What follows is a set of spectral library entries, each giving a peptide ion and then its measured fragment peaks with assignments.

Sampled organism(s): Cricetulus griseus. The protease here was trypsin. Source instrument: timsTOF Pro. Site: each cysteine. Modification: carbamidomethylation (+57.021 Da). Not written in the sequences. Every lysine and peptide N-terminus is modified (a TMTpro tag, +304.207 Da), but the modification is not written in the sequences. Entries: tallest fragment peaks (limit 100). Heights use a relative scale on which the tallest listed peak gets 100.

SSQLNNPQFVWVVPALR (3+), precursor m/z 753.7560
112.089	6	?
115.088	32	?
120.082	28	immonium F
136.076	9	?
141.100	31	?
159.093	78	immonium W
167.070	10	?
169.100	45	?
175.121	35	y1+
195.077	15	?
213.134	7	?
222.119	3	?
226.121	10	?
230.156	6	?
231.143	6	?
249.110	6	?
253.233	69	?
257.256	74	?
258.159	6	?
259.259	100	?
263.121	3	?
263.275	82	?
265.283	90	?
277.126	7	?
311.221	10	?
313.253	19	?
315.183	20	?
341.284	6	?
369.228	8	?
371.232	9	?
373.188	18	int. PQF
387.189	4	?
392.247	7	b1+
395.236	7	?
423.126	3	?
433.231	2	?
439.263	10	y4-NH3+
451.264	3	?
456.295	18	y4+
461.273	4	b2-H2O+
466.249	3	?
479.281	8	b2+
496.305	6	?
514.767	2	?
538.341	4	y5-NH3+
555.358	16	y5+
570.282	3	?
578.334	3	?
588.319	3	?
607.336	44	b3+
628.369	2	?
641.308	3	?
652.840	5	?
654.430	23	y6+
692.431	4	a4+
701.861	2	?
715.944	2	?
720.418	31	b4+
727.444	2	?
750.398	2	?
757.412	2	?
789.434	2	?
791.456	3	?
806.473	6	a5+
807.489	2	?
808.435	2	?
834.466	38	b5+
840.506	75	y7+
851.495	4	?
856.471	3	?
885.419	3	?
887.477	2	?
903.476	3	?
904.502	7	?
920.498	4	?
931.477	17	b6-NH3+
939.577	31	y8+
948.502	44	b6+
980.581	2	?
983.531	3	?
988.199	2	?
1010.641	2	?
1029.542	7	?
1046.567	4	?
1062.580	5	?
1065.588	7	?
1086.646	27	y9+
1088.653	4	?
1119.590	2	?
1145.628	4	?
1156.586	18	b8-NH3+
1159.655	5	?
1197.677	3	y10-NH3+
1214.711	3	y10+
1275.666	10	?
1320.682	10	b9+
1374.760	5	?
1426.807	2	?
1505.792	3	?
1562.900	3	?
P(correct): 99%